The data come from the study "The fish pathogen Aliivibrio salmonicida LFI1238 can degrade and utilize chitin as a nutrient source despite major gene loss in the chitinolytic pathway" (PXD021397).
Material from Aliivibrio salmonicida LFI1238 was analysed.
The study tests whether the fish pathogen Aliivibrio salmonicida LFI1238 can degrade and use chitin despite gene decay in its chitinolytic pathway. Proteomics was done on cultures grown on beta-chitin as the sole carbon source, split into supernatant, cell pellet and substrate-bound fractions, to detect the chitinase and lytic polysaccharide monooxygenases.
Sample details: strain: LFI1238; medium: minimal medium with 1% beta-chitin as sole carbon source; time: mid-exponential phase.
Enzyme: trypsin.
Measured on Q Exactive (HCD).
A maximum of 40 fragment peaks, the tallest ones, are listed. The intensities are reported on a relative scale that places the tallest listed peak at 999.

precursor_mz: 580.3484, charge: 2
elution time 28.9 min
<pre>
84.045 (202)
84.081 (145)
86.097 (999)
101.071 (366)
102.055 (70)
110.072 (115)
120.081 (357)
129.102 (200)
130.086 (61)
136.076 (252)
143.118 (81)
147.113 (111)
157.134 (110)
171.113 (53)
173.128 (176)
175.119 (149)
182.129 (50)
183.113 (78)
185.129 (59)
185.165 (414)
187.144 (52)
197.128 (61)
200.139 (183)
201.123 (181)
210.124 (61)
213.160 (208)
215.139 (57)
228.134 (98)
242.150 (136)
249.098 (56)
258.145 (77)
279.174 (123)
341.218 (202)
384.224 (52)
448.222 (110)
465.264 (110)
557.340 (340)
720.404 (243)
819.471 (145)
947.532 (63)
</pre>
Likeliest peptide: VLQVYPATIR
Probability: 99%
Monoisotopic mass: 1158.6761 Da | Matched intensity: 67% | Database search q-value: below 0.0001 | Measured neutral mass: 1158.682 Da | Residues whose order the peaks leave open: V1-L2, P6-I9
Labelled peaks:
86.097,imm(L/I)
185.165,a2
101.071,imm(Q)
557.340,y5
136.076,imm(Y)
720.404,y6
213.160,b2
84.045,imm(Q-17)
341.218,b3
200.139,QV-28 internal
175.119,y1
819.471,y7
242.150,LQ internal
279.174,y5^2
465.264,y8-18^2
228.134,QV internal
947.532,y8
197.128,TI-18 internal
215.139,TI internal
187.144,TI-28 internal